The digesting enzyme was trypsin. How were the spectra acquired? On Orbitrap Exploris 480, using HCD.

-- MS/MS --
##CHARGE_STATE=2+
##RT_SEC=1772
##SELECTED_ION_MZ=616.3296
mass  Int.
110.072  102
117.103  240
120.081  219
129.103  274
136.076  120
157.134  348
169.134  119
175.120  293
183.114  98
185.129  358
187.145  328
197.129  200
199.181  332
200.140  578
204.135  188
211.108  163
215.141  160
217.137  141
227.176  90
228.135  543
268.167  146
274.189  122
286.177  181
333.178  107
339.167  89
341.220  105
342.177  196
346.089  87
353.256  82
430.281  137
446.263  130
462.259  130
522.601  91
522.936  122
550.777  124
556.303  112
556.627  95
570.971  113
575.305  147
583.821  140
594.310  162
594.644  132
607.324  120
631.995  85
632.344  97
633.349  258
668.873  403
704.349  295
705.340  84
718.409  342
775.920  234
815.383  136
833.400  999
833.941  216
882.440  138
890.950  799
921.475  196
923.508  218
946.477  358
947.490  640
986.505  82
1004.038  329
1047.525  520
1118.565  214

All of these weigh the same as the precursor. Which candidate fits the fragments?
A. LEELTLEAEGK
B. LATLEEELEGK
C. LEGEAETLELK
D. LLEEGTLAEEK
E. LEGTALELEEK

Candidate B, LATLEEELEGK. b and y ions matched in the spectrum: 3 for A, 11 for B, 1 for C, 2 for D and 1 for E.

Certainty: confident
Peak labels:
833.400: y7
1047.525: y9
185.129: b2
946.477: y8
157.134: a2
704.349: y6
129.103: y1-H2O
1118.565: y10
204.135: y2
286.177: b3
575.305: y5
268.167: b3-H2O
815.383: y7-H2O
446.263: y4
550.777: y10-H2O²⁺
607.324: p-H2O²⁺
333.178: y3